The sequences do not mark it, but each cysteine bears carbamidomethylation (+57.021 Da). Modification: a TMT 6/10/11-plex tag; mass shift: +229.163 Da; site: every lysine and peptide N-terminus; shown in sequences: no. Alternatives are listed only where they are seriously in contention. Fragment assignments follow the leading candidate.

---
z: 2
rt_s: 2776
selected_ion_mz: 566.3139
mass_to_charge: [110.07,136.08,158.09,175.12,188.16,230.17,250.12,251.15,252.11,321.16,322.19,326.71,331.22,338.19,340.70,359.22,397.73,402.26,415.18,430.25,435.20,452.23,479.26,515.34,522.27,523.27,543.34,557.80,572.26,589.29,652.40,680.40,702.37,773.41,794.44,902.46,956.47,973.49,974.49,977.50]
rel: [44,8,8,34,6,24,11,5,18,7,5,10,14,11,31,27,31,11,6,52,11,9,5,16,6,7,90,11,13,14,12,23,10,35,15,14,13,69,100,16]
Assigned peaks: 175.12 = y(1) +R; 338.19 = y(2) +Y; 452.23 = y(3) +N; 589.29 = y(4) +H; 702.37 = y(5) +L; 773.41 = y(6) +A; 359.22 = b(1) +E; 430.25 = b(2) +A; 543.34 = b(3) +L; 680.40 = b(4) +H; 340.70 = b(4)++; 794.44 = b(5) +N; 397.73 = b(5)++; 479.26 = b(6)++ +Y; 158.09 = y(1)-NH3; 321.16 = y(2)-NH3; 435.20 = y(3)-NH3; 572.26 = y(4)-NH3; 331.22 = a(1); 402.26 = a(2); 515.34 = a(3); 652.40 = a(4); 557.80 = precursor-NH3++; 251.15 = internal-LH; 252.11 = internal-HN; 322.19 = internal-ALH; 415.18 = internal-HNY; 110.07 = imm(H); 136.08 = imm(Y); 230.17 = intact tag
Possible peptides:
1. EALHNYR (prob. 99%)
Elemental formula: C47[13C]4H79N14[15N]O14
Error: +8.6 ppm
Bond coverage: 6 of 6
Protein match: N5-carboxyaminoimidazole ribonucleotide mutase (purE, B8FNZ9)
Residues: 138-144
Species: Desulfitobacterium hafniense
Order not fixed by the main ion series: none

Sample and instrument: The sample was prepared from Desulfitobacterium hafniense DCB-2. Conditions of this sample: strain: DCB-2; material: cells; extract: OFF-Gel peptide fraction; fraction: 10. Proteolytic enzyme: trypsin. These are HCD spectra acquired on Orbitrap Fusion Lumos.